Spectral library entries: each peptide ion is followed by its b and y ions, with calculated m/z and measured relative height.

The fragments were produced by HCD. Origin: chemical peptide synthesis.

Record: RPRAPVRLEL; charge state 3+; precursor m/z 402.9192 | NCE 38
(132.102,100) y1
(205.635,95) b3++
(241.153,25) b4++
(254.161,57) b2
(289.680,12) b5++
(339.214,47) b6++
(363.729,12) y6++
(525.825,85) y9++
(530.330,31) y4
(629.398,29) y5
(726.451,74) y6
(797.488,48) y7

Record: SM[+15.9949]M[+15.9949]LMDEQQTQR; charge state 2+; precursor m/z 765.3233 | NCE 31
(175.119,15) y1
(235.075,53) b2
(303.178,13) y2
(382.110,55) b3
(404.225,28) y3
(495.194,28) b4
(532.284,22) y4
(626.235,7) b5
(648.290,6) y10++
(660.342,28) y5
(721.807,4) y11++
(741.262,5) b6
(789.385,34) y6
(904.412,87) y7
(998.363,2) b8
(1035.452,100) y8
(1148.536,44) y9
(1295.572,28) y10

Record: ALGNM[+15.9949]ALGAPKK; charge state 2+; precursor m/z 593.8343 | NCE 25
(147.113,11) y1
(185.128,23) b2
(242.150,5) b3
(275.208,3) y2
(356.193,5) b4
(372.261,44) y3
(416.241,3) y8++
(443.298,7) y4
(473.263,12) y9++
(500.319,32) y5
(501.774,100) y10++
(503.228,8) b5
(558.316,35) y11++
(574.265,5) b6
(613.403,16) y6
(684.440,21) y7
(687.349,5) b7
(744.371,3) b8
(815.408,11) b9
(831.476,9) y8
(912.461,1) b10
(945.519,4) y9
(1002.540,40) y10
(1040.556,3) b11
(1115.624,1) y11

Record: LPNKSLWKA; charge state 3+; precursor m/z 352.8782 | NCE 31
(211.144,4) b2
(218.150,100) y2
(366.724,4) y6++
(404.229,49) y3
(423.745,15) y7++
(472.272,30) y8++
(517.313,15) y4
(540.314,26) b5
(604.345,33) y5
(732.440,28) y6
(846.483,39) y7

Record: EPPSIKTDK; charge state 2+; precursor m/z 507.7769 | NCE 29
(147.113,21) y1
(227.103,8) b2
(262.140,5) y2
(363.187,18) y3
(394.729,64) y7++
(443.256,32) y8++
(491.282,31) y4
(604.366,9) y5
(691.398,26) y6
(788.451,100) y7
(868.441,7) b8

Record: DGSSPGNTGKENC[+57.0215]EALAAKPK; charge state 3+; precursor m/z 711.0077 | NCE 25
(147.113,1) y1
(173.056,5) b2
(244.166,7) y2
(260.088,11) b3
(314.213,1) y6++
(347.120,9) b4
(372.261,2) y3
(443.298,5) y4
(444.173,1) b5
(494.268,2) y9++
(514.335,11) y5
(551.290,2) y10++
(615.237,1) b7
(627.419,8) y6
(652.762,1) b13++
(698.456,9) y7
(708.369,8) y13++
(716.285,1) b8
(717.284,3) b14++
(752.802,5) b15++
(758.893,9) y14++
(809.344,2) b16++
(815.914,3) y15++
(827.499,4) y8
(844.425,10) y16++
(892.952,100) y17++
(936.468,13) y18++
(979.984,3) y19++
(987.529,2) y9
(1030.444,2) b11

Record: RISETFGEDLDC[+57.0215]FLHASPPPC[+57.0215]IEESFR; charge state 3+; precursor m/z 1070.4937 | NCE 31
(175.119,8) y1
(322.187,4) y2
(409.219,9) y3
(486.267,5) b4
(518.241,5) b9++
(519.240,5) y8++
(538.262,6) y4
(567.766,18) y9++
(574.783,3) b10++
(587.315,4) b5
(616.292,33) y10++
(632.296,5) b11++
(667.305,7) y5
(712.312,4) b12++
(734.383,6) b6
(763.856,12) y13++
(785.846,4) b13++
(842.388,1) b14++
(910.917,47) b15++
(920.447,7) b8
(940.419,4) y7
(946.436,38) b16++
(973.948,7) y16++
(989.952,56) b17++
(1035.474,21) b9
(1037.472,15) y8
(1038.478,11) b18++
(1088.004,5) y18++
(1134.525,25) y9
(1135.531,12) b20++
(1148.558,5) b10
(1215.546,4) b21++
(1231.578,100) y10
(1263.585,23) b11
(1318.610,57) y11
(1389.647,42) y12
(1423.616,9) b12
(1526.706,12) y13
(1570.684,11) b13
(1683.768,27) b14
(1978.896,2) b17